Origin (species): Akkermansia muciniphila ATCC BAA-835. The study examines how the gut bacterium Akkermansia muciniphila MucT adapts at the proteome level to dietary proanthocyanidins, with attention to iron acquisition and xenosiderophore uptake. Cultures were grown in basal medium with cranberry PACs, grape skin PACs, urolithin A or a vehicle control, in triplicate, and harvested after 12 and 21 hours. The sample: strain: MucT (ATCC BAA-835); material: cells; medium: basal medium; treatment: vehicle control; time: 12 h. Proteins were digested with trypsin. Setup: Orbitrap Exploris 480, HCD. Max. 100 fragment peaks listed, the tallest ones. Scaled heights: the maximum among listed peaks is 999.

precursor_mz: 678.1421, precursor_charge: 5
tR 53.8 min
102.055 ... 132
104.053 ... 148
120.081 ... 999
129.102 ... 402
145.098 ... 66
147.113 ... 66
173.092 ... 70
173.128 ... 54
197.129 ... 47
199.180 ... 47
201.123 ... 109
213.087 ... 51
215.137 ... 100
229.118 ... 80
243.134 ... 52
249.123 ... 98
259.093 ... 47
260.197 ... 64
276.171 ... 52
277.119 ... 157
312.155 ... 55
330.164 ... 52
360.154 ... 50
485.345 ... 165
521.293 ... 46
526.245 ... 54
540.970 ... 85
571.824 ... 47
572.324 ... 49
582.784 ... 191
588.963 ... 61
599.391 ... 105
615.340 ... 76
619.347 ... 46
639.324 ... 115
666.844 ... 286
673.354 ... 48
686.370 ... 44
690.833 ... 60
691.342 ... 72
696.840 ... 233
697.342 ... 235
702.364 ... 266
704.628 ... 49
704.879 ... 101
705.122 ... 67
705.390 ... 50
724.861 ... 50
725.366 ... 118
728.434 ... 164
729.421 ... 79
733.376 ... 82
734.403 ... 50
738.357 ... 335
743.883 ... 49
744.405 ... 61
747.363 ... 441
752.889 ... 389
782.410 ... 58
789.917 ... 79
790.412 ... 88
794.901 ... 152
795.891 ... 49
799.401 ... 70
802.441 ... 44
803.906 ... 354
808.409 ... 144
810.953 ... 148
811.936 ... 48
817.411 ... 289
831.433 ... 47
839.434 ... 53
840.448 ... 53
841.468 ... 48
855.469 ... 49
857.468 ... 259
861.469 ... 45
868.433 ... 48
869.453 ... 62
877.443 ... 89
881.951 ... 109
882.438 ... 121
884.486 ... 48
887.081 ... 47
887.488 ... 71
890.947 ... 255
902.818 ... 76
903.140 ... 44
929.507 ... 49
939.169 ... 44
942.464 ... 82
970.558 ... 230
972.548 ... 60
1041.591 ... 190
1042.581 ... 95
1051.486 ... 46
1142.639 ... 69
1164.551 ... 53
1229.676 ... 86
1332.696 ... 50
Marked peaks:
ion	m/z
y1 +K	147.113
y2 +L	260.197
y4 +PK	485.345
y5 +N	599.391
y6 +E	728.434
y7 +E	857.468
y8 +L	970.558
y9 +A	1041.591
y9++	521.293
y10 +T	1142.639
y10++	571.824
y11 +S	1229.676
y11++	615.340
y12 +C	1332.696
y12++	666.844
y13++ +A	702.364
y14++ +T	752.889
y15++ +E	817.411
y16++ +F	890.947
b2 +FK	276.171
b8	1051.486
b8++	526.245
b9 +L	1164.551
b9++	582.784
b10++ +L	639.324
b11++ +D	696.840
b12++ +T	747.363
b13++ +L	803.906
b14++ +F	877.443
b23+++	887.081
y1-H2O	129.102
y7-NH3	840.448
y14-H2O++	743.883
y15-H2O++	808.409
y16-H2O++	881.951
y16-NH3++	882.438
b12-H2O++	738.357
b13-H2O++	794.901
b14-H2O++	868.433
internal-TA-CO	145.098
internal-TA	173.092
internal-TL-H2O	197.129
internal-LD-CO	201.123
internal-TL	215.137
internal-LD	229.118
internal-EL	243.134
internal-FE-CO	249.123
internal-EE	259.093
internal-FE	277.119
internal-LDT-H2O	312.155
internal-LDT	330.164
imm. E	102.055
imm. M	104.053
imm. F	120.081
y10++ isotope	572.324
b11++ isotope	697.342
Best match: FKKEMEEELLDTLFETACSTALEENPKLK 99%
Formula: C149H240N34O51S2 | Calculated mass: 3385.6673 Da | Mass error: +2.0 ppm | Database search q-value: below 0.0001 | Protein's organism: Akkermansia muciniphila | Neutral mass: 3385.674 Da | Residues the ladder does not order: F1-K2, K3-E8, P26-K27